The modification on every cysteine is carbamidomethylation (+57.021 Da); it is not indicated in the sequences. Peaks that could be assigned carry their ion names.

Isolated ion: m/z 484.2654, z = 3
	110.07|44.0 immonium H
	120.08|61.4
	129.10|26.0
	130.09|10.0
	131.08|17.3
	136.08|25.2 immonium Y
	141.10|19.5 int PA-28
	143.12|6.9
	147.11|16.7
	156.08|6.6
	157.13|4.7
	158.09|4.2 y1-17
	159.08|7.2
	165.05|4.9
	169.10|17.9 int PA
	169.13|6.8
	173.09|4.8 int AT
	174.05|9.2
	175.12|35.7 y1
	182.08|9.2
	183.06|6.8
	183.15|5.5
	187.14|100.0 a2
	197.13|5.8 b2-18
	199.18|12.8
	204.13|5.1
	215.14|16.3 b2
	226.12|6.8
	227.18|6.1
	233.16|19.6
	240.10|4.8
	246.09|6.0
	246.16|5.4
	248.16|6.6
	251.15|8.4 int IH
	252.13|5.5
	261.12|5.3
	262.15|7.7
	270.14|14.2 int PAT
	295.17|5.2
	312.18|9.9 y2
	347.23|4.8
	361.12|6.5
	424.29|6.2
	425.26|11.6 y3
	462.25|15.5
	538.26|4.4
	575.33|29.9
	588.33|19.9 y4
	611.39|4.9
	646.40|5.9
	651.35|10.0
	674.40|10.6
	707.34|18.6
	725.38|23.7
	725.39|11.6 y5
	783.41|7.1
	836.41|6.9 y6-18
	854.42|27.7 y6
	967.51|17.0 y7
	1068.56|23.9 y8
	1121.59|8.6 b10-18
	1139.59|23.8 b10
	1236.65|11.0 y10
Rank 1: TLPATLEHYIHR (99%)
PTMs: none | Intensity explained: 51% | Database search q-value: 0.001 | Order not shown by the fragments: T1-L2, P3-A4

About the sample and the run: Species in the dataset: Spodoptera frugiperda and Trichoplusia ni. Sample conditions: strain: Sf21; material: cells; extract: tryptic peptides, high pH reversed-phase prefractionated; method: MaxQuant Andromeda peak list, HCD FTMS. enzyme=trypsin. Charge deconvolution was applied to those fragments whose charge was readable.